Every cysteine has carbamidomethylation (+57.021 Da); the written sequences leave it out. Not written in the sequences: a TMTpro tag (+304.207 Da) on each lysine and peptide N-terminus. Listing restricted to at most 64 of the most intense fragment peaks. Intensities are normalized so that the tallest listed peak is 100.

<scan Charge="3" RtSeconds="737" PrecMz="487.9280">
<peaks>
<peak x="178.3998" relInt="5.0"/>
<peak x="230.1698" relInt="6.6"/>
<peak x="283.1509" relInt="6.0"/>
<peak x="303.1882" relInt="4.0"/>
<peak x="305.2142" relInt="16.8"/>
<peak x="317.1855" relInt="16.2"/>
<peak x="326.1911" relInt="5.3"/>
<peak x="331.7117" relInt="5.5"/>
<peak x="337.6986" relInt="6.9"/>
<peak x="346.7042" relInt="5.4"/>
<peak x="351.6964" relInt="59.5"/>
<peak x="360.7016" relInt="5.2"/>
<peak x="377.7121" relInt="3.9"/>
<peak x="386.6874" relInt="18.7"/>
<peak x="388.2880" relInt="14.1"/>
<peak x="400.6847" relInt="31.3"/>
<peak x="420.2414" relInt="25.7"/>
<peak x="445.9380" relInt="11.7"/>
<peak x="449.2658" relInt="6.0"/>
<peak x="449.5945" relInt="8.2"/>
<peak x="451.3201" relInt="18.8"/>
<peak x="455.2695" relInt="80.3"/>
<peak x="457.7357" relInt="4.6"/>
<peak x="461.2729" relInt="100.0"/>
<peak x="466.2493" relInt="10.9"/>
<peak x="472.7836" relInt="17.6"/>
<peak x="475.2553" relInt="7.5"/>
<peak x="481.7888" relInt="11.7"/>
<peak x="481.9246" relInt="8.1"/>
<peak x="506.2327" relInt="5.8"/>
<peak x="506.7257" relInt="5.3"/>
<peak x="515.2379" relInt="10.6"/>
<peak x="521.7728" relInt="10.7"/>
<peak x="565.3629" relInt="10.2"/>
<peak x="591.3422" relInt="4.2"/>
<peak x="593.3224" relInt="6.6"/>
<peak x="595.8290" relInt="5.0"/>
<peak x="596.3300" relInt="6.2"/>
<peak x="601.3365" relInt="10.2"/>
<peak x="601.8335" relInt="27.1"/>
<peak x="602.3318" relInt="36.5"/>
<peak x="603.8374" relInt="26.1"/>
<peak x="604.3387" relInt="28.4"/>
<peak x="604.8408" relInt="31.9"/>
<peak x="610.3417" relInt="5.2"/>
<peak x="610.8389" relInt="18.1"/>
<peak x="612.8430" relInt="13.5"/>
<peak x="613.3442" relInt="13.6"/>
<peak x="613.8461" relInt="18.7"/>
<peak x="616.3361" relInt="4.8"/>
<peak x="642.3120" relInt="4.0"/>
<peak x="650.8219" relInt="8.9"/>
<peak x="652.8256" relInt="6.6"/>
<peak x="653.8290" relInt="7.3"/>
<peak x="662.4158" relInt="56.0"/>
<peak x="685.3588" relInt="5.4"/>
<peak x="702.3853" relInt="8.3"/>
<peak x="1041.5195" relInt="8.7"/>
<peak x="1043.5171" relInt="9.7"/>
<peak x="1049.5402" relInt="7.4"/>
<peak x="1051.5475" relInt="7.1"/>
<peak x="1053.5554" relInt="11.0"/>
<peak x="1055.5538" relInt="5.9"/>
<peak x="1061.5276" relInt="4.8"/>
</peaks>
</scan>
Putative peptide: DGRS(ph)PNK, probability 99%
Mods: phosphorylation on S4 | Precursor error: -0.8 ppm | Share of listed intensity explained: 39% | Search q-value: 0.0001 | Taxon: Homo sapiens | Precursor neutral mass: 1460.762 Da | Order not fixed by the main ion series: G2-R3
Explained peaks: 455.2695 is parent-H3PO4^3+; 351.6964 is b4-H3PO4^2+; 662.4158 is y3; 400.6847 is b4^2+; 420.2414 is b1; 451.3201 is y1; 472.7836 is y6-H3PO4^2+; 305.2142 is intact tag; 317.1855 is b3^2+; 521.7728 is y6^2+; 565.3629 is y2; 702.3853 is b4-H3PO4; 481.9246 is parent-H2O^3+; 449.2658 is a2; 506.2327 is b6^2+; 331.7117 is y3^2+; 616.3361 is b3-NH3

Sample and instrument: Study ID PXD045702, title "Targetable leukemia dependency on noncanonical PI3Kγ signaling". In terms of species, the sample is from Homo sapiens. The sample: extract: phosphopeptide enrichment (Fe-NTA). Protease for the digest: trypsin. Which instrument and fragmentation? Orbitrap Fusion Lumos and HCD.